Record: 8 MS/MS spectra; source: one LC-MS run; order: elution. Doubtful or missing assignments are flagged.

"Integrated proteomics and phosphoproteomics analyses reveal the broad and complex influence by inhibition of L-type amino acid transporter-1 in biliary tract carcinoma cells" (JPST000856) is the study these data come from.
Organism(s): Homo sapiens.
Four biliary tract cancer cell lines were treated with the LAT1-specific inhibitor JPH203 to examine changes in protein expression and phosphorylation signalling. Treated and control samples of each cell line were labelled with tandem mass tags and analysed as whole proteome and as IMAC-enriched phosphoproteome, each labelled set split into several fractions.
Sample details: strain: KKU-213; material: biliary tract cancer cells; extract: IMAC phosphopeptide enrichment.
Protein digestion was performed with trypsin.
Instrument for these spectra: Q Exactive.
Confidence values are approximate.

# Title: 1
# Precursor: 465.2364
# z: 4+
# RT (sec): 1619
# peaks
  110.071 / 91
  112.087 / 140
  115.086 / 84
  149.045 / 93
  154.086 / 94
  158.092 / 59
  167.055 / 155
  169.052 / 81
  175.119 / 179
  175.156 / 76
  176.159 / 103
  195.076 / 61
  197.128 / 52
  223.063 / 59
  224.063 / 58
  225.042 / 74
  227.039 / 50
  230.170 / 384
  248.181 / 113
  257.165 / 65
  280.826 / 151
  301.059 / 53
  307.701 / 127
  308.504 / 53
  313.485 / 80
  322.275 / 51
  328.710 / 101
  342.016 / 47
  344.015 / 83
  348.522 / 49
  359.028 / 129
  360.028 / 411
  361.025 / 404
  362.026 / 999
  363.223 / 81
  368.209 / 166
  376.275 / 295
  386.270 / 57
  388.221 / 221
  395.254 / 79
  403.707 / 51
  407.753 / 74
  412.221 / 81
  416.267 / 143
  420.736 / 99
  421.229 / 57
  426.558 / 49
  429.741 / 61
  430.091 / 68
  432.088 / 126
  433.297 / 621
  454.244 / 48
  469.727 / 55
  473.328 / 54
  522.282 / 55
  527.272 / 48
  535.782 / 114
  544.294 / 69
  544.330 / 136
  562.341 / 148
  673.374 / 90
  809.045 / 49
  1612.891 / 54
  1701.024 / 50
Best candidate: [+229.1629]-RNRS[+79.9663]DTEQEGK[+229.1629]
Chance of being right: 0.95
PTMs: a TMT 6/10/11-plex tag on the N-terminus, phosphorylation on S4 and a TMT 6/10/11-plex tag on K11
Protein's organism: Homo sapiens
Order taken from the database: N2-R3, S4-D5, T6-Q8
Explained peaks: y1 (376.275), y2 (433.297), y3 (562.341), b1 (386.270), b3^2+ (328.710), b5^2+ (469.727), b5^3+ (313.485), y2-17 (416.267), y3-18 (544.330), y4-17 (673.374), b4-98^2+ (363.223), b5-98^2+ (420.736), b7-98^2+ (535.782), imm(R-17) (112.087), whole tag (230.170)

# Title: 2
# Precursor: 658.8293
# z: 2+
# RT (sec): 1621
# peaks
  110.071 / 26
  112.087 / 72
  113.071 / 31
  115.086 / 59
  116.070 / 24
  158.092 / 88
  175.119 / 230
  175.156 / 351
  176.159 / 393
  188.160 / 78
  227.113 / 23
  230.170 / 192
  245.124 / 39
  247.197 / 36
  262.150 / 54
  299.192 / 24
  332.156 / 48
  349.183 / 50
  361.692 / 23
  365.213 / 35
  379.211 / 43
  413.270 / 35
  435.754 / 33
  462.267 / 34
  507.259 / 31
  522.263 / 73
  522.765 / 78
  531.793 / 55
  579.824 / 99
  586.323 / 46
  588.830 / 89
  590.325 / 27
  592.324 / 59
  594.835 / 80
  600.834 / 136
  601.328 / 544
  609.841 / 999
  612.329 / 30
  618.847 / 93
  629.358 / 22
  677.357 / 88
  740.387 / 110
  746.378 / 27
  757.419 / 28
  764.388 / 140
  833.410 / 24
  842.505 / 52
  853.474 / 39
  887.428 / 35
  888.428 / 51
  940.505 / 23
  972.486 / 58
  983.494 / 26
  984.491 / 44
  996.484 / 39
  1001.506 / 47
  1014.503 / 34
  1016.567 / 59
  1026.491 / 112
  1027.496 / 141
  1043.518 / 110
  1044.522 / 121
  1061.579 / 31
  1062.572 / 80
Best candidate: [+229.1629]-S[+79.9663]RSSQLSSR
Chance of being right: 0.98
PTMs: a TMT 6/10/11-plex tag on the N-terminus and phosphorylation on S1
Protein's organism: Homo sapiens
Order taken from the database: S1-R2
Explained peaks: y1 (175.119), y2 (262.150), y3 (349.183), y4 (462.267), y5 (590.325), y6 (677.357), y7 (764.388), y1-17 (158.092), y2-17 (245.124), y3-17 (332.156), y7-18 (746.378), b4-98 (629.358), b5-98 (757.419), b5-98^2+ (379.211), b6-98^2+ (435.754), parent-98^2+ (609.841), imm(R-17) (112.087), whole tag (230.170)

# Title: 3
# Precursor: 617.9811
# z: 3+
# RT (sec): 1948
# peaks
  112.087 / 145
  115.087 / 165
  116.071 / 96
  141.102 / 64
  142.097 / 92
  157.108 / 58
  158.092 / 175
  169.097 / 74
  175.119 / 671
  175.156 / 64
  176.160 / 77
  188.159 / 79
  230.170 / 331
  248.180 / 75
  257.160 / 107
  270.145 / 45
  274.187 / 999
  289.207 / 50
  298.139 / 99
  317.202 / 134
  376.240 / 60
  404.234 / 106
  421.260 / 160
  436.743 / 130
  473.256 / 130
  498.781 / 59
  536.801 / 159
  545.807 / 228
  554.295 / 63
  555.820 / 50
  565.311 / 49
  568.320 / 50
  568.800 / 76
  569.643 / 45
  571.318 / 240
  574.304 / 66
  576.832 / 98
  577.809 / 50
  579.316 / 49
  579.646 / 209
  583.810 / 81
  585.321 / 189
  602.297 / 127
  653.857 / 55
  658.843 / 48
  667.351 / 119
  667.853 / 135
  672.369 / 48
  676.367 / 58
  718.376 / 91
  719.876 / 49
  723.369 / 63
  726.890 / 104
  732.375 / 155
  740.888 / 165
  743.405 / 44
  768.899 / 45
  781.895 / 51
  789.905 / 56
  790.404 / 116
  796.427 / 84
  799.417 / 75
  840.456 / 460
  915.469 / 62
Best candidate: [+229.1629]-SSS[+79.9663]ERRPATPAEVR
Chance of being right: 0.95
PTMs: a TMT 6/10/11-plex tag on the N-terminus and phosphorylation on S3
Protein's organism: Homo sapiens
Order taken from the database: S3-E4, P10-E12
Explained peaks: y1 (175.119), y2 (274.187), y5 (571.318), y6 (672.369), y7 (743.405), y8 (840.456), y9^2+ (498.781), y10^2+ (576.832), b1 (317.202), b2 (404.234), y1-18 (157.108), y1-17 (158.092), y2-17 (257.160), y5-17 (554.295), y10-17^2+ (568.320), b3-98 (473.256), b4-98 (602.297), b11-98^2+ (676.367), b12-98^2+ (740.888), a1 (289.207), a2 (376.240), parent-98^3+ (585.321), internal PA-28 (141.102), internal PA (169.097), internal PAT (270.145), internal PAE (298.139), imm(R-17) (112.087), whole tag (230.170)

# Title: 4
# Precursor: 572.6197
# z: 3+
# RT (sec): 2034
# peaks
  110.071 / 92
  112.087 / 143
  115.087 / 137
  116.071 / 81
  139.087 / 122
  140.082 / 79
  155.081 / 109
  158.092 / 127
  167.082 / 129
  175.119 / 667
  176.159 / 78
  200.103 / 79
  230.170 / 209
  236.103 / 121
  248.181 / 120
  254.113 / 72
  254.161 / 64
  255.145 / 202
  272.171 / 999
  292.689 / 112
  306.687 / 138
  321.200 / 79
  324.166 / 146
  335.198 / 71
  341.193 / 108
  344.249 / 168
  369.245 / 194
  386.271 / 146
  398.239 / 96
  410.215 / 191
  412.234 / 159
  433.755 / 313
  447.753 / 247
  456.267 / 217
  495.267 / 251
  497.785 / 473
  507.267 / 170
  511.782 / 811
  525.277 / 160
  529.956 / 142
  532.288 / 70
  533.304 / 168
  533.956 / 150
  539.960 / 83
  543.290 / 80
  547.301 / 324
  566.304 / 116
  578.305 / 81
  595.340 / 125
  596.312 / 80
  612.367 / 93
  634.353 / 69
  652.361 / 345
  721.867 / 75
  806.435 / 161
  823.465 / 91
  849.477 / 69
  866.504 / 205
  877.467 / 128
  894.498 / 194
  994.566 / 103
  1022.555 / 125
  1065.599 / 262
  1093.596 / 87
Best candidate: [+229.1629]-RPEGPGAQAPSS[+79.9663]PR
Chance of being right: 0.98
PTMs: a TMT 6/10/11-plex tag on the N-terminus and phosphorylation on S12
Protein's organism: Homo sapiens
Order taken from the database: P2-E3, P5-G6, P10-S12
Explained peaks: y1 (175.119), y2 (272.171), b1 (386.271), b3 (612.367), b3^2+ (306.687), b4^2+ (335.198), b6 (823.465), b6^2+ (412.234), b7 (894.498), b7^2+ (447.753), b8 (1022.555), b8^2+ (511.782), b9 (1093.596), b9^2+ (547.301), y1-17 (158.092), y2-18 (254.161), y2-17 (255.145), y3-98 (341.193), y5-98 (525.277), y6-98 (596.312), b3-17 (595.340), b4-17 (652.361), b6-17 (806.435), b7-17 (877.467), a7 (866.504), a8 (994.566), a9 (1065.599), parent-98^3+ (539.960), internal GP (155.081), internal AQ (200.103), imm(R-17) (112.087), whole tag (230.170)

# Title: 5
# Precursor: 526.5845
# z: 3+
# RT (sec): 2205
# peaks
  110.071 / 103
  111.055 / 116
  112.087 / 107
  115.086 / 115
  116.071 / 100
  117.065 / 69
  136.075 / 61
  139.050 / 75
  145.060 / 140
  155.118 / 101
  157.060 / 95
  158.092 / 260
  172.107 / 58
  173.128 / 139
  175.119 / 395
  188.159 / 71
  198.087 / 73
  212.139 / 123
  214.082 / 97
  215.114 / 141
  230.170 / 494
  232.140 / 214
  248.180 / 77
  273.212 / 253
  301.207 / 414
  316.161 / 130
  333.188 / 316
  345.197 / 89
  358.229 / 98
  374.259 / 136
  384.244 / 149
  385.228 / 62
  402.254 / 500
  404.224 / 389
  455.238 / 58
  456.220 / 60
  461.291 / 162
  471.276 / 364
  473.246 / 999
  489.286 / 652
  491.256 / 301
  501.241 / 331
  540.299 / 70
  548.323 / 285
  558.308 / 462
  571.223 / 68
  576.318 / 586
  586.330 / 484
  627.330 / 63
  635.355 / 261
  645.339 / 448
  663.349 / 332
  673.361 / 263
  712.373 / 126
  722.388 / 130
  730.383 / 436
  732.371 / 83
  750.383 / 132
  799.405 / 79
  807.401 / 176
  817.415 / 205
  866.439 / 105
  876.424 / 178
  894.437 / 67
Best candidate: [+229.1629]-ATSSSSGSLS[+79.9663]ATGR
Chance of being right: 0.99
PTMs: a TMT 6/10/11-plex tag on the N-terminus and phosphorylation on S10
Protein's organism: Homo sapiens
Order taken from the database: none
Explained peaks: y1 (175.119), y2 (232.140), y3 (333.188), y4 (404.224), y5 (571.223), b1 (301.207), b2 (402.254), b3 (489.286), b4 (576.318), b5 (663.349), b6 (750.383), b7 (807.401), b8 (894.437), y1-17 (158.092), y2-17 (215.114), y3-17 (316.161), y5-98 (473.246), y6-98 (586.330), y7-98 (673.361), y8-98 (730.383), y9-98 (817.415), b2-18 (384.244), b3-18 (471.276), b4-18 (558.308), b5-18 (645.339), b6-18 (732.371), b8-18 (876.424), a1 (273.212), a2 (374.259), a3 (461.291), a4 (548.323), a5 (635.355), a6 (722.388), a8 (866.439), internal SG-28 (117.065), internal SG (145.060), imm(R-17) (112.087), whole tag (230.170)

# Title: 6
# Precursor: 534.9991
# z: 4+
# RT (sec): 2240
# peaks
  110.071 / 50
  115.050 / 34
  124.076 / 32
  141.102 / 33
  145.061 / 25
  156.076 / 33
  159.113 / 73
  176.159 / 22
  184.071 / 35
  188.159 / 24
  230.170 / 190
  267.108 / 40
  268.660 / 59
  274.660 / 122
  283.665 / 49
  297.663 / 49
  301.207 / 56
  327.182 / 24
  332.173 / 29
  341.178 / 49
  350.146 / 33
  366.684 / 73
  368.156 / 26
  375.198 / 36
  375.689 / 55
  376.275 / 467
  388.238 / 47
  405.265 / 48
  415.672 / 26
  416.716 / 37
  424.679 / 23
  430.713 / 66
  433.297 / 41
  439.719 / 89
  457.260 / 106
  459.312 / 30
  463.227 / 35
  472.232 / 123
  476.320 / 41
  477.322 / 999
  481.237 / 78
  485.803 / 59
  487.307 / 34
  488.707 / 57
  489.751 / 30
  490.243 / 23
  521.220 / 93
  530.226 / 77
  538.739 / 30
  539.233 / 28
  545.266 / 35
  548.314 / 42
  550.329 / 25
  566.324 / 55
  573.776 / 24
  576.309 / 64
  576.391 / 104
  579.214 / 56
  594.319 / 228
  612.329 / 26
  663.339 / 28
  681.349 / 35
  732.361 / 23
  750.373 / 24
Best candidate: [+229.1629]-ASS[+79.9663]HSS[+79.9663]QTQGGGSVTK[+229.1629]
Chance of being right: 0.65
Could also be: [+229.1629]-ASSHS[+79.9663]S[+79.9663]QTQGGGSVTK[+229.1629] (confidence 0.25)
The peaks do not settle the modification site.
Protein's organism: Homo sapiens
Explained peaks (best match): y1 (376.275), y2 (477.322), y3 (576.391), b1 (301.207), b2 (388.238), y2-18 (459.312), b3-98 (457.260), b4-98 (594.319), b4-98^2+ (297.663), b5-98 (681.349), b5-98^2+ (341.178), b6-98^2+ (424.679), b7-98^2+ (488.707), b8-98^2+ (539.233), b8-18^2+ (579.214), internal GG (115.050), internal GS (145.061), imm(H) (110.071), whole tag (230.170)

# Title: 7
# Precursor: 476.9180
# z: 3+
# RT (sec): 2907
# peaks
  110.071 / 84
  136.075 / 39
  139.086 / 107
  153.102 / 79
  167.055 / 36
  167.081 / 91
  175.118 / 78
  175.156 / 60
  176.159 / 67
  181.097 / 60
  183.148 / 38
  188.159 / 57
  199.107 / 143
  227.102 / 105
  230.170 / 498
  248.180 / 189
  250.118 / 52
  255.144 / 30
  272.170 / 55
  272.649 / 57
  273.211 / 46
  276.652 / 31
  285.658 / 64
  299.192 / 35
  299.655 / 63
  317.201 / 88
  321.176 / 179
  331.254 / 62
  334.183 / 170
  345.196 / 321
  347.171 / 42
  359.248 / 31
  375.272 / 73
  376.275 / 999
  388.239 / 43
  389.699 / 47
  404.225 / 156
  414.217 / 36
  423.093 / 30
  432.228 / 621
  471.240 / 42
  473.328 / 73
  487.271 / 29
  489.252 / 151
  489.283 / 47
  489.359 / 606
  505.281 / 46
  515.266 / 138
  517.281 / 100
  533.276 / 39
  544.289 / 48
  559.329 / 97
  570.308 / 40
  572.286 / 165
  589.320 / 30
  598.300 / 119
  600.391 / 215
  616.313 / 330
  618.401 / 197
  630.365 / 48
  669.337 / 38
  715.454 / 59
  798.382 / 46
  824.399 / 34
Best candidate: [+229.1629]-DSTT[+79.9663]PEIK[+229.1629]
Chance of being right: 0.98
PTMs: a TMT 6/10/11-plex tag on the N-terminus, phosphorylation on T4 and a TMT 6/10/11-plex tag on K8
Protein's organism: Homo sapiens
Order taken from the database: none
Explained peaks: y1 (376.275), y2 (489.359), y3 (618.401), y4 (715.454), b1 (345.196), b2 (432.228), b3 (533.276), y1-17 (359.248), y3-18 (600.391), b2-18 (414.217), b3-18 (515.266), b4-98 (616.313), a1 (317.201), a3 (505.281), parent-17^3+ (471.240), internal PE-28 (199.107), internal PE (227.102), whole tag (230.170)

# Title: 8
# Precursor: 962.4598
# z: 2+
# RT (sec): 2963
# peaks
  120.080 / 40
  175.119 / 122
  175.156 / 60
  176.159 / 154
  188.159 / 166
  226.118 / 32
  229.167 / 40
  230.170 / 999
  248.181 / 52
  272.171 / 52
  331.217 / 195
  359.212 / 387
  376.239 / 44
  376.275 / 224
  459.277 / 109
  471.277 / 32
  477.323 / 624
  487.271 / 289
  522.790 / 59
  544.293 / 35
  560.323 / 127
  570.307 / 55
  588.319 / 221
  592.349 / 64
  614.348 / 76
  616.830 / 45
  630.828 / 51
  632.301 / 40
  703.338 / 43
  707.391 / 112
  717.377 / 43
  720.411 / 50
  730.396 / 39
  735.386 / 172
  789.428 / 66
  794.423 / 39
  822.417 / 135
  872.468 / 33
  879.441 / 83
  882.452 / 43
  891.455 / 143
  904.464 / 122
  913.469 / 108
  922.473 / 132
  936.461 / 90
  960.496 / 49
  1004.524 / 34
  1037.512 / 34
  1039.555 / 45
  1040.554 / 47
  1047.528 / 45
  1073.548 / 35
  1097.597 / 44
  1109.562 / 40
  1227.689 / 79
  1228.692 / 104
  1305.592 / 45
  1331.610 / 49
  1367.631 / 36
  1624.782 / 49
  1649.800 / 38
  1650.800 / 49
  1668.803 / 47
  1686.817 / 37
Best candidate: [+229.1629]-EQTFSGGTS[+79.9663]QDTK[+229.1629]
Chance of being right: 0.98
PTMs: a TMT 6/10/11-plex tag on the N-terminus, phosphorylation on S9 and a TMT 6/10/11-plex tag on K13
Protein's organism: Homo sapiens
Order taken from the database: none
Explained peaks: y1 (376.275), y2 (477.323), y3 (592.349), y4 (720.411), b1 (359.212), b2 (487.271), b3 (588.319), b4 (735.386), b5 (822.417), b6 (879.441), b7 (936.461), b8 (1037.512), y5-98 (789.428), y8-98 (1004.524), b3-18 (570.307), b4-18 (717.377), a1 (331.217), a2 (459.277), a3 (560.323), a4 (707.391), a5 (794.423), parent-98^2+ (913.469), imm(F) (120.080), whole tag (230.170)